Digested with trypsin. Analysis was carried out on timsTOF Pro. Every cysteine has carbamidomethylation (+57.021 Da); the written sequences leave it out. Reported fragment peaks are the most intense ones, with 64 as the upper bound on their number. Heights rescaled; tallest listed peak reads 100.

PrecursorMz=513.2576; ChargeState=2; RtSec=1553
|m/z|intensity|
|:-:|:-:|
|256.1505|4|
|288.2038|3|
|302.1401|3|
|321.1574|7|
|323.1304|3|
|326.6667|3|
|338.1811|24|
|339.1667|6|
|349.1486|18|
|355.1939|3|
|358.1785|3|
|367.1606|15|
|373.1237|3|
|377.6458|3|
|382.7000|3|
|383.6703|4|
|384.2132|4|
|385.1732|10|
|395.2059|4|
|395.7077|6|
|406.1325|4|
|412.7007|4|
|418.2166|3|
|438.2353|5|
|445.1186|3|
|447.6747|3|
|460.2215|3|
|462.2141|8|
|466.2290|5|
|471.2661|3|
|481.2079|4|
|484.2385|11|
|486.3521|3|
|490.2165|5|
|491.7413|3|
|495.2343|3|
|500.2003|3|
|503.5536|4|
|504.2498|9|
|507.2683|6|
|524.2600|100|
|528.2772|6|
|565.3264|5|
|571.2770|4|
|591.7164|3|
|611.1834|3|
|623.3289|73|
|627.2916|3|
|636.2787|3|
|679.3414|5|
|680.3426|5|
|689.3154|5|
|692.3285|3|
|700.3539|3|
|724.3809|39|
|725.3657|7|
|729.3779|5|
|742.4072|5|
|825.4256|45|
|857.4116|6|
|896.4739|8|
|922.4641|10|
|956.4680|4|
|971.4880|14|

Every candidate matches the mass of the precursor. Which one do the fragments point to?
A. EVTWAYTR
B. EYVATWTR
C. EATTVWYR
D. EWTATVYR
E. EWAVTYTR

Option: C; peptide: EATTVWYR. b and y ions matched: 1 for A, 1 for B, 7 for C, 2 for D and 1 for E.

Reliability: 0.99
Matched peaks: b3 302.1401, y2-NH3 321.1574, y2 338.1811, b4-H2O 385.1732, b5-H2O 484.2385, parent-H2O++ 504.2498, y3 524.2600, y4 623.3289, y5 724.3809, y6 825.4256, y7 896.4739